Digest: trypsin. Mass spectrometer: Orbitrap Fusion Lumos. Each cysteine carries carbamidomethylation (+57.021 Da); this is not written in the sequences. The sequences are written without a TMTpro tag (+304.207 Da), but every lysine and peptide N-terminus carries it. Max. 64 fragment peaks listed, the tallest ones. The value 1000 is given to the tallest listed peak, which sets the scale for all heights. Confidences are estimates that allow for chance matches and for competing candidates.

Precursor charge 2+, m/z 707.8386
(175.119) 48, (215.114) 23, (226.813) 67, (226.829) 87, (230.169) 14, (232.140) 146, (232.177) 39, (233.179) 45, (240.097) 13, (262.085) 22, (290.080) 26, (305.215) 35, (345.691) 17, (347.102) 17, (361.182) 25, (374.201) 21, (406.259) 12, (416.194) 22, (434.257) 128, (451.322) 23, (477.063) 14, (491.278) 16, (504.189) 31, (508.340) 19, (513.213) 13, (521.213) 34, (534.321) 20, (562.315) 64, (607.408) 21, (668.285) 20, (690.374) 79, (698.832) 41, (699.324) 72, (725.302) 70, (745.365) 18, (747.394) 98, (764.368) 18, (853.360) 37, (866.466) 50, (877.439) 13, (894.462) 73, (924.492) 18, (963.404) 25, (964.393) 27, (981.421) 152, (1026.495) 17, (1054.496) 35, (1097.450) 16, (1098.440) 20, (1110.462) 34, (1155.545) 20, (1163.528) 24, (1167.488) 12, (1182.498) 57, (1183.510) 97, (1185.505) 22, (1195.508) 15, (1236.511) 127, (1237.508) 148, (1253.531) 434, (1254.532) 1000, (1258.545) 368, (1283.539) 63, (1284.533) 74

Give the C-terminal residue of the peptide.
R = arginine.

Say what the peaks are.
175.12 y1, 232.14 y2, 361.18 y3, 521.21 y4, 668.29 y5, 725.30 y6, 853.36 y7, 981.42 y8, 434.26 b1, 562.32 b2, 690.37 b3, 747.39 b4, 894.46 b5, 1054.50 b6, 215.11 y2-NH3, 504.19 y4-NH3, 963.40 y8-H2O, 964.39 y8-NH3, 877.44 b5-NH3, 406.26 a1, 534.32 a2, 866.47 a5, 1026.50 a6, 698.83 precursor-H2O^2, 699.32 precursor-NH3^2, 347.10 internal-CEG, 305.22 tag ion

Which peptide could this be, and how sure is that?
EQQGFCEGR 99%

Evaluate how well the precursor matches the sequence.
m/z calculated: 707.8389. Resulting error: -0.4 ppm.

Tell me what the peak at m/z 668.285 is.
Ion: y5. m/z: 668.285. Corresponds to the last 5 residues (FCEGR), charge 1+.